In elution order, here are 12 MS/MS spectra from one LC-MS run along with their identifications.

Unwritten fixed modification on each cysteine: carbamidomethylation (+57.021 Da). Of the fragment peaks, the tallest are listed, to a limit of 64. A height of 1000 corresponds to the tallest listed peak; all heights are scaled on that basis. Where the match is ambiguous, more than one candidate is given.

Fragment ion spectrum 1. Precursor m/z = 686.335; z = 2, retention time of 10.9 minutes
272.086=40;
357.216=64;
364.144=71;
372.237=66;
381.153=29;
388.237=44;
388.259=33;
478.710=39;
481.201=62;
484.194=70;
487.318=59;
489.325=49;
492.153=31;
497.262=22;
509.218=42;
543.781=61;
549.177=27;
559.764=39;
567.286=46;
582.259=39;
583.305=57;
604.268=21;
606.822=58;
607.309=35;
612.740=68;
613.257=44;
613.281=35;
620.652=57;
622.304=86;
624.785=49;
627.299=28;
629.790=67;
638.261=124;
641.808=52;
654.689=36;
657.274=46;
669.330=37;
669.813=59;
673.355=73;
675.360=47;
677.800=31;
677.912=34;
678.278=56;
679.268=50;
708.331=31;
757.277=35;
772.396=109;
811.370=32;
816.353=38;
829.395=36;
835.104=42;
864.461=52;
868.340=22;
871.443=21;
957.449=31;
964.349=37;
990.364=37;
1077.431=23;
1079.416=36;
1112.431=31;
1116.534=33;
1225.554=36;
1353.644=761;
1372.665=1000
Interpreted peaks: 388.26 is y3 +QIK, 487.32 is y4 +V, 622.30 is y10²⁺, 381.15 is b3 +QHD, 509.22 is b4 +Q, 1225.55 is b10, 613.28 is b10²⁺, 638.26 is b5-H2O, 484.19 is b8-NH3²⁺, 604.27 is b10-H2O²⁺
Assignment: QHDQFNDVQIK
P(correct): 90%
Modifications: none

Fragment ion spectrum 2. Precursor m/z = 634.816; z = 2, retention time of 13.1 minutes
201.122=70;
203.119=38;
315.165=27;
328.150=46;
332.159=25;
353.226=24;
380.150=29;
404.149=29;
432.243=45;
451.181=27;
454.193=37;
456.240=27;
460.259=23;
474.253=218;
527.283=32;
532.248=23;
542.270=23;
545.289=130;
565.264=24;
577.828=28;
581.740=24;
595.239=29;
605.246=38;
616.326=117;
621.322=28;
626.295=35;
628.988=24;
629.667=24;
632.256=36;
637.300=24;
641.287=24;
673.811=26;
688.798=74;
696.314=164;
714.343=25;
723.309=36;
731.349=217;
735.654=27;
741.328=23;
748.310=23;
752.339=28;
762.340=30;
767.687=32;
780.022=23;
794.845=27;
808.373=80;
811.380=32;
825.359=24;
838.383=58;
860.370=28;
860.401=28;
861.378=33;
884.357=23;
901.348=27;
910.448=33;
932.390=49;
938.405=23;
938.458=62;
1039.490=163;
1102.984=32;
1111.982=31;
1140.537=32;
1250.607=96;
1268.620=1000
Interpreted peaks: 696.31 is y5, 910.45 is y7 +TL, 1039.49 is y8 +E, 1140.54 is y9 +T
Assignment: KTETLMENFR
P(correct): 90%
Modifications: none

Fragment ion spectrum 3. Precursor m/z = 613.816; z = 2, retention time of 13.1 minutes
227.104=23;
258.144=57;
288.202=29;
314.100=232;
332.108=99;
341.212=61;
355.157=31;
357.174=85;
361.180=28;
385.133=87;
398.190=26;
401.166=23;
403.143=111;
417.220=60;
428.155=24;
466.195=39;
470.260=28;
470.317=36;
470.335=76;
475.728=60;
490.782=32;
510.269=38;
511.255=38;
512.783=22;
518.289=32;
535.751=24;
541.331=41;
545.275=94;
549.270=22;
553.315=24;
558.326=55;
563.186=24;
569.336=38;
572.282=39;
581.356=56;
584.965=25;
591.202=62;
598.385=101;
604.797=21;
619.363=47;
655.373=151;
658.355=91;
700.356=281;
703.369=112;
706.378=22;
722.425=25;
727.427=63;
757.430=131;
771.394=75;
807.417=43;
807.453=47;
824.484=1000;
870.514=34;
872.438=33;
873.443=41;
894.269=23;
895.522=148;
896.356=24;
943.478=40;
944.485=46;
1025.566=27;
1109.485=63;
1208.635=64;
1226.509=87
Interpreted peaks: 470.34 is y4, 598.39 is y5 +Q, 727.43 is y6 +E, 824.48 is y7 +P, 895.52 is y8 +A, 512.78 is y9²⁺ +E, 332.11 is b3 +DSE, 403.14 is b4 +A, 581.36 is y5-NH3, 807.45 is y7-NH3, 314.10 is b3-H2O, 385.13 is b4-H2O, 604.80 is parent-H2O²⁺, 355.16 is internal PEQ
Assignment: DSEAPEQPLLK
P(correct): 99%
Modifications: none
Probably co-isolated: LDQLVIQQNR, 2+, precursor 613.84. Ions: 357.17 is b3, 417.22 is y3, 470.26 is b4, 545.28 is y4, 658.36 is y5, 757.43 is y6, 870.51 is y7

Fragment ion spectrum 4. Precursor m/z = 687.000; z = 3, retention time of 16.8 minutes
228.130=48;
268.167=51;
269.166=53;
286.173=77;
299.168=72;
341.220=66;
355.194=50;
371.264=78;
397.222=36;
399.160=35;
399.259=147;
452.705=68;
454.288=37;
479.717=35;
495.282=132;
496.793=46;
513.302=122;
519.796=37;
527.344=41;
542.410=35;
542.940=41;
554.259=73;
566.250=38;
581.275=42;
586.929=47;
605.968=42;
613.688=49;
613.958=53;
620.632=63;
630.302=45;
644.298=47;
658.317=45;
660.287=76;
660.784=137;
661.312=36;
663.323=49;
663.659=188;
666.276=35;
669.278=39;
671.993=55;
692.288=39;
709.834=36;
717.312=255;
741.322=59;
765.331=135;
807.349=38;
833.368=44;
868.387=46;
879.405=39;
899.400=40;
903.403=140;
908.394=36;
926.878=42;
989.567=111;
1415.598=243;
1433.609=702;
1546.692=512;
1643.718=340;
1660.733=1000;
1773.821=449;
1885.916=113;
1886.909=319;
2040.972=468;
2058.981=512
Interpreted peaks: 554.26 is y4, 903.40 is y7 +PHD, 566.25 is y9²⁺ +NN, 660.29 is y11²⁺ +TS, 1433.61 is y12 +N, 717.31 is y12²⁺, 1546.69 is y13 +L, 1660.73 is y14 +N, 1773.82 is y15 +I, 1886.91 is y16 +L, 663.32 is y17³⁺ +T, 286.17 is b3 +ATL, 399.26 is b4 +I, 513.30 is b5 +N, 1415.60 is y12-H2O, 765.33 is y13-NH3²⁺, 1643.72 is y14-NH3, 268.17 is b3-H2O, 371.26 is a4, 2058.98 is parent, 341.22 is internal LIN
Assignment: ATLINLNTSNNPHDEMFK
P(correct): 99%
Modifications: none

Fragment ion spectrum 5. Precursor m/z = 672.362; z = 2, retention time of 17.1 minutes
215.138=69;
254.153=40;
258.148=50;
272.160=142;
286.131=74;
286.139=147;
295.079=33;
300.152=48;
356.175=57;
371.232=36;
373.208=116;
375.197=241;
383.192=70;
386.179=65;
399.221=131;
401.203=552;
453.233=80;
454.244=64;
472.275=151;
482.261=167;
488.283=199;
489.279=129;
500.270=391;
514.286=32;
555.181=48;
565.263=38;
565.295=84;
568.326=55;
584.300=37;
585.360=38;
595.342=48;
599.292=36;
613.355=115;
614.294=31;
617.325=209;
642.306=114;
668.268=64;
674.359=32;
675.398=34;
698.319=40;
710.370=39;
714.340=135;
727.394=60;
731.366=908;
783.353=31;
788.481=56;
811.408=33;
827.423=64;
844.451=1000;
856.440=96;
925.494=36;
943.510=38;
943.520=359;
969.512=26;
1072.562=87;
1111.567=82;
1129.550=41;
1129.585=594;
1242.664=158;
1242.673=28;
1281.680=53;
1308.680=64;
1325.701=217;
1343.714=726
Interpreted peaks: 375.20 is y3 +NNK, 488.28 is y4 +L, 617.33 is y5 +E, 731.37 is y6 +N, 844.45 is y7 +I, 943.52 is y8 +V, 1072.56 is y9 +E, 1129.59 is y10 +G, 565.30 is y10²⁺, 1242.67 is y11 +L, 215.14 is b2 +TL, 272.16 is b3 +G, 401.20 is b4 +E, 500.27 is b5 +V, 613.36 is b6 +I, 727.39 is b7 +N, 856.44 is b8 +E, 714.34 is y6-NH3, 827.42 is y7-NH3, 1111.57 is y10-H2O, 383.19 is b4-H2O, 482.26 is b5-H2O, 595.34 is b6-H2O, 710.37 is b7-NH3, 373.21 is a4, 472.28 is a5, 585.36 is a6, 1343.71 is parent, 286.14 is internal GEV, 300.15 is internal LGE, 399.22 is internal LGEV
Assignment: TLGEVINELNNK
P(correct): 99%
Modifications: none

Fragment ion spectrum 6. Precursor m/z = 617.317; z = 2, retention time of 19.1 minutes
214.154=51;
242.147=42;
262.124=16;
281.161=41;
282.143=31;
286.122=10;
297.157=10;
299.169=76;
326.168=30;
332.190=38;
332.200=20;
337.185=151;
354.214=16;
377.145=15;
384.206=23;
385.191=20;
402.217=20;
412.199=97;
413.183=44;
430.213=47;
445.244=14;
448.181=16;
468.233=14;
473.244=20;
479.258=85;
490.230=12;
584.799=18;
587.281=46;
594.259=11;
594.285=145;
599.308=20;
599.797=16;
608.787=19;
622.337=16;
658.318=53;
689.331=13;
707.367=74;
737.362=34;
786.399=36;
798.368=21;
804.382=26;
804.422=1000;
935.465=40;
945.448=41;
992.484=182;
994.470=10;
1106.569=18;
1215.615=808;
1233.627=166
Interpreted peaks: 332.19 is y3 +NAK, 479.26 is y4 +F, 594.29 is y5 +D, 707.37 is y6 +L, 804.42 is y7 +P, 935.47 is y8 +M, 468.23 is y8²⁺, 992.48 is y9 +G, 242.15 is b2 +QL, 299.17 is b3 +G, 430.21 is b4 +M, 786.40 is y7-H2O, 281.16 is b3-H2O, 282.14 is b3-NH3, 412.20 is b4-H2O, 413.18 is b4-NH3, 622.34 is b6-H2O, 737.36 is b7-H2O, 214.15 is a2, 402.22 is a4, 1233.63 is parent, 286.12 is internal GMP, 326.17 is internal PLD, 377.15 is internal DFN, 448.18 is internal DFNA, 490.23 is internal LDFN, 587.28 is internal PLDFN, 658.32 is internal PLDFNA
Assignment: QLGMPLDFNAK
P(correct): 99%
Modifications: none

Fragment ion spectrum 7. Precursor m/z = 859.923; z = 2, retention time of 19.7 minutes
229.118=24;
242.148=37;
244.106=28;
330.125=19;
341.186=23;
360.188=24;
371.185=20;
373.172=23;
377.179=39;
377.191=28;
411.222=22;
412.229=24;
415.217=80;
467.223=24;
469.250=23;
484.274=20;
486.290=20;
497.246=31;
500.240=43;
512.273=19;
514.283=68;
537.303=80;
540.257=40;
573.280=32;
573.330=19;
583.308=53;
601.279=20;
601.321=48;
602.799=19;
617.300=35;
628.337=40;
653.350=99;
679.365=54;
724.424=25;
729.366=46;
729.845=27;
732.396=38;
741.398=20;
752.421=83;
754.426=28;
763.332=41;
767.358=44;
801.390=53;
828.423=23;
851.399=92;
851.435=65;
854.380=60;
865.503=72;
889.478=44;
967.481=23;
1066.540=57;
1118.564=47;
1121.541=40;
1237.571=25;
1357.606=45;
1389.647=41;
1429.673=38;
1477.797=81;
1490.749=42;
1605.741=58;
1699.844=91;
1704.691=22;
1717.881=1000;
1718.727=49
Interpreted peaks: 889.48 is y7, 1118.56 is y9 +ND, 1490.75 is y13, 1605.74 is y14 +D, 229.12 is b2 +ID, 601.28 is b6, 851.40 is parent-NH3²⁺
Assignment: IDGTDVNDWNLTSLR
P(correct): 90%
Modifications: none

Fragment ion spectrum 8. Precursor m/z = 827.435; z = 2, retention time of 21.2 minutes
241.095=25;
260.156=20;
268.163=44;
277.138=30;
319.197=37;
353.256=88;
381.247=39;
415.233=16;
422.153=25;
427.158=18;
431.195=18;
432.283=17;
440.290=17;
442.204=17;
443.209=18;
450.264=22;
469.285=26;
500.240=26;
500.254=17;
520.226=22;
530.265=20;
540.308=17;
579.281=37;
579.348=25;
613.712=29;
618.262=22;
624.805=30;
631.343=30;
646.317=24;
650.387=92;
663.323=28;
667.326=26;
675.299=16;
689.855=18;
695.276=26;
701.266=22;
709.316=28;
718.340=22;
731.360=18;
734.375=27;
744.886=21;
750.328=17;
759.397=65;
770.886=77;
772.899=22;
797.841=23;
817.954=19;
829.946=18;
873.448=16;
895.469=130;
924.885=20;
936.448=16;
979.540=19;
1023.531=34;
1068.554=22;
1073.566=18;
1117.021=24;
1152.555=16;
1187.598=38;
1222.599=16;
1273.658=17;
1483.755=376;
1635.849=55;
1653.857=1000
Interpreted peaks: 319.20 is y3 +TAK, 432.28 is y4 +I, 579.35 is y5 +F, 650.39 is y6 +A, 895.47 is y8 +NM, 1023.53 is y9 +Q, 1483.76 is y13, 770.89 is y14²⁺ +G, 268.16 is b3 +LGP, 381.25 is b4 +L, 631.34 is b6 +SY, 759.40 is b7 +Q, 873.45 is b8 +N, 1222.60 is b11 +MAF, 450.26 is b5-H2O, 353.26 is a4, 1653.86 is parent
Assignment: LGPLSYQNMAFITAK
P(correct): 99%
Modifications: none

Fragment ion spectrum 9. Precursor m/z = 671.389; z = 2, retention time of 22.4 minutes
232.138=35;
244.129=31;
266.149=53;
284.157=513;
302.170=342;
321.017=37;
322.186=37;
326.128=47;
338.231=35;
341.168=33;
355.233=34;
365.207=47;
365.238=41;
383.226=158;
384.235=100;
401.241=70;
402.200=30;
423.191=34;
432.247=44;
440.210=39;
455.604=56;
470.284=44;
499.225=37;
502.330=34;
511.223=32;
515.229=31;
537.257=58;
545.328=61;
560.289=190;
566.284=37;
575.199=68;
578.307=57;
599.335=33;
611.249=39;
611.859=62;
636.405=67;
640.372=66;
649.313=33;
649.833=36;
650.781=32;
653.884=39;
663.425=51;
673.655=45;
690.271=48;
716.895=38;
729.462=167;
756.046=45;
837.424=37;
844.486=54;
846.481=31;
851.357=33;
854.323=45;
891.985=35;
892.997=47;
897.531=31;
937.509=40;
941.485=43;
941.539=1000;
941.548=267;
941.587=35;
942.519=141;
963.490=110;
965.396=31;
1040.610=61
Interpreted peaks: 502.33 is y4, 729.46 is y6 +LN, 365.24 is y6²⁺, 844.49 is y7 +D, 941.54 is y8 +P, 1040.61 is y9 +V, 302.17 is b3 +SLT, 401.24 is b4 +V, 284.16 is b3-H2O, 383.23 is b4-H2O, 440.21 is internal PDLN
Assignment: SLTVPDLNLLTR
P(correct): 90%
Modifications: none

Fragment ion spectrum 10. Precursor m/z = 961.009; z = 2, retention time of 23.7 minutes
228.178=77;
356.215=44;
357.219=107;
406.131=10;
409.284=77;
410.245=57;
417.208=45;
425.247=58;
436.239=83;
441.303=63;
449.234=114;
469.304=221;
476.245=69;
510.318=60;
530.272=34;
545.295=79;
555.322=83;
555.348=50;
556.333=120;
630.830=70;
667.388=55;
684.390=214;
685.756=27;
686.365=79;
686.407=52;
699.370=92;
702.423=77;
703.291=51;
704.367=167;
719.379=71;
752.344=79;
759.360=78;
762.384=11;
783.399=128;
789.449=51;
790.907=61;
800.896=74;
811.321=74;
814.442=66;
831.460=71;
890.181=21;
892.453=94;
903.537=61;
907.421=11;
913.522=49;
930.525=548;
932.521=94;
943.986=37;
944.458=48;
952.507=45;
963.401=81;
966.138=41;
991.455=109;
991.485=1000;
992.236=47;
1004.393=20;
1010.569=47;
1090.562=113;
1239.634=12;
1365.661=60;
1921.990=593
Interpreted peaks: 449.23 is y4, 991.49 is y9, 1090.56 is y10 +V, 783.40 is y14²⁺, 356.22 is b3 +LLE, 469.30 is b4 +I, 556.33 is b5 +S, 684.39 is b6 +Q, 831.46 is b7 +F, 930.53 is b8 +V, 545.30 is y5-NH3, 762.38 is y7-H2O, 814.44 is b7-NH3, 441.30 is a4
Assignment: LLEISQFVPNMSITNSK
P(correct): 90%
Modifications: none

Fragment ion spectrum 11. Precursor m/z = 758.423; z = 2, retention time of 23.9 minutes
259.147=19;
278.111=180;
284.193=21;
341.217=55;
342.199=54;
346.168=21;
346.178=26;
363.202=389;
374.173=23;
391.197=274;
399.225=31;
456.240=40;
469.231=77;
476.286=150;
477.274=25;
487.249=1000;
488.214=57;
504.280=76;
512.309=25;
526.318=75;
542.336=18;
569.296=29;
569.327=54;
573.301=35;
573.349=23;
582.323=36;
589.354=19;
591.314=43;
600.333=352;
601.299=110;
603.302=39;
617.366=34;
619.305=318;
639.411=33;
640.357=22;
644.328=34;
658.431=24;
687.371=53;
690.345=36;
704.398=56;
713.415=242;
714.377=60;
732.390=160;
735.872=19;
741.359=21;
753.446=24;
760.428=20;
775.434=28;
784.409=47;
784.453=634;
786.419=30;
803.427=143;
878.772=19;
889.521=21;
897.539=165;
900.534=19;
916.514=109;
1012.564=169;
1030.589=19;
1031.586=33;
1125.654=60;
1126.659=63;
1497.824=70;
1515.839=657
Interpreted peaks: 487.25 is y4, 600.33 is y5 +L, 713.42 is y6 +L, 784.45 is y7 +A, 897.54 is y8 +I, 1012.56 is y9 +D, 1125.65 is y10 +L, 278.11 is b3 +YGG, 391.20 is b4 +I, 504.28 is b5 +L, 619.31 is b6 +D, 732.39 is b7 +I, 803.43 is b8 +A, 916.51 is b9 +L, 582.32 is y5-H2O, 601.30 is b6-H2O, 714.38 is b7-H2O, 363.20 is a4, 476.29 is a5, 591.31 is a6, 704.40 is a7, 775.43 is a8, 1515.84 is parent, 284.19 is internal GIL, 341.22 is internal GGIL, 342.20 is internal ILD, 399.23 is internal GILD, 1126.66 is y10 iso1
Assignment: YGGILDIALLPNEK
P(correct): 99%
Modifications: none

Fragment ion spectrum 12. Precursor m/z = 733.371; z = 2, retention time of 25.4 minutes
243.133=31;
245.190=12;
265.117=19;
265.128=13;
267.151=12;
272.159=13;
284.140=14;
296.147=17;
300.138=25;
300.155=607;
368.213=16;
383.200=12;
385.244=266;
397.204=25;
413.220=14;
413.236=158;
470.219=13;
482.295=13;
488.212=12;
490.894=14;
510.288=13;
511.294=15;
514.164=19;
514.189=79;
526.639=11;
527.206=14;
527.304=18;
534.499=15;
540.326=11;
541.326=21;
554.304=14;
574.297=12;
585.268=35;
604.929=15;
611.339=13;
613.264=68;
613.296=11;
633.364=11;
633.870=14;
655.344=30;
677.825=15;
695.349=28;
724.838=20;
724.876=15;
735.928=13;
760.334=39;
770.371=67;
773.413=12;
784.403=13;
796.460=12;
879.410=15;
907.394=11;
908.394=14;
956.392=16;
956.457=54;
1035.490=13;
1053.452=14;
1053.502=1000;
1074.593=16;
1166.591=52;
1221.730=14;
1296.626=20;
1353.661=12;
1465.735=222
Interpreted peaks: 540.33 is y4, 655.34 is y5 +D, 770.37 is y6 +D, 956.46 is y7 +W, 1053.50 is y8 +P, 1166.59 is y9 +I, 300.16 is b3 +LGE, 413.24 is b4 +I, 510.29 is b5 +P, 470.22 is y7-NH3²⁺, 1035.49 is y8-H2O, 272.16 is a3, 385.24 is a4, 482.30 is a5, 1465.74 is parent, 243.13 is internal EI, 284.14 is internal PW, 514.19 is internal PWDD, 613.26 is internal PWDDV, 760.33 is internal PWDDVF
Assignment: LGEIPWDDVFFK
P(correct): 99%
Modifications: none

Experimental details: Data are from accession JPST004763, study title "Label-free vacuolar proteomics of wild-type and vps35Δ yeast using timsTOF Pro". The biological material was derived from Saccharomyces cerevisiae. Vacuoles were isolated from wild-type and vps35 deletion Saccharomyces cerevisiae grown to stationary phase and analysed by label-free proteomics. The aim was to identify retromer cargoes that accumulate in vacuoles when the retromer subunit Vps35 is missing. Recorded for this sample: strain: BY4741; material: isolated vacuoles; genotype: vps35 deletion; time: stationary phase. Proteins were cut into peptides with trypsin. Mass spectrometer used: timsTOF Pro.